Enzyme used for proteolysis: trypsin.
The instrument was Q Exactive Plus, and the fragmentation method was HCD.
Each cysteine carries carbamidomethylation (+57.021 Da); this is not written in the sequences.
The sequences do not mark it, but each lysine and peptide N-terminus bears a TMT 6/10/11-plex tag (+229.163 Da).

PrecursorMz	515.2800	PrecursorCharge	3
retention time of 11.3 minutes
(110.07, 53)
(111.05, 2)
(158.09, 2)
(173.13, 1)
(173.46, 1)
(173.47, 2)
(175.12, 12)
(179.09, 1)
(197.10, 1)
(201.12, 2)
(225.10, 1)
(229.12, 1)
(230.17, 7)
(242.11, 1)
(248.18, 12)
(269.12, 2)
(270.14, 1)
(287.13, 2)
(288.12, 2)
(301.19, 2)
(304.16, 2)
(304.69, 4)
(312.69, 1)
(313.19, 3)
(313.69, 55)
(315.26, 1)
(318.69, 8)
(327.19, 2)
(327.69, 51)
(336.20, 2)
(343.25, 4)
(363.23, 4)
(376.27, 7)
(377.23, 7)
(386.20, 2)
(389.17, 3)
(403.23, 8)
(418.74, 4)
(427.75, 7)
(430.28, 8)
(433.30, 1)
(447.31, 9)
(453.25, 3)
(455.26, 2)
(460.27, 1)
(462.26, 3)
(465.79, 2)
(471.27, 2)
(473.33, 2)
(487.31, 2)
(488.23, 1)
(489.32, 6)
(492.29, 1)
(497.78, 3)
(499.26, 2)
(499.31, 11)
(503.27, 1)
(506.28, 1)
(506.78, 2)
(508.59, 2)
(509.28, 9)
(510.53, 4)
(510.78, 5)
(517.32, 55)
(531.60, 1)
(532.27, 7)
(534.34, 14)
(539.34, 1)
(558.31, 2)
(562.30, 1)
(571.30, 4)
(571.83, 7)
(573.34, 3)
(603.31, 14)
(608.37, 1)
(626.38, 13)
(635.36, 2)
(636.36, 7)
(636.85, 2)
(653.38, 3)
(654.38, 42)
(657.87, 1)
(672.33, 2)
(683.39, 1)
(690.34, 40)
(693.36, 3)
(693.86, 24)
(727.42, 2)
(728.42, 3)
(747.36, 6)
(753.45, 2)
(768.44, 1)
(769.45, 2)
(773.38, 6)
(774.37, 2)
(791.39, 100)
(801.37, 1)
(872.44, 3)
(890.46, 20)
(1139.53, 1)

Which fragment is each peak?
  175.12 y1+
  304.16 y2+
  403.23 y3+
  532.27 y4+
  603.31 y5+
  690.34 y6+
  791.39 y7+
  890.46 y8+
  343.25 b1+
  430.28 b2+
  517.32 b3+
  654.38 b4+
  327.69 b4++
  753.45 b5+
  377.23 b5++
  427.75 b6++
  471.27 b7++
  506.78 b8++
  571.30 b9++
  158.09 y1-NH3+
  287.13 y2-NH3+
  386.20 y3-NH3+
  672.33 y6-H2O+
  773.38 y7-H2O+
  774.37 y7-NH3+
  872.44 y8-H2O+
  499.31 b3-H2O+
  636.36 b4-H2O+
  318.69 b4-H2O++
  418.74 b6-H2O++
  462.26 b7-H2O++
  497.78 b8-H2O++
  562.30 b9-H2O++
  315.26 a1+
  489.32 a3+
  626.38 a4+
  509.28 prec-H2O+++
  173.13 internal VT-CO
  197.10 internal SH-CO
  201.12 internal VT
  225.10 internal SH
  229.12 internal EV
  288.12 internal SAE
  389.17 internal TSAE
  110.07 immonium H
  230.17 cleaved tag

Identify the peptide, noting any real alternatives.
1. LSSHVTSAEVER (prob. 0.99)

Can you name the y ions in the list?
y1, y2, y3, y4, y5, y6, y7 and y8.

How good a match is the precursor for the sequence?
m/z (calc) = 515.2808; error = -1.5 ppm.

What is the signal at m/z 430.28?
The ion b2+ gives the peak at m/z 430.28; it corresponds to the first 2 residues (LS), charge 1+.

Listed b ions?
b1, b2, b3, b4, b5, b6, b7, b8 and b9.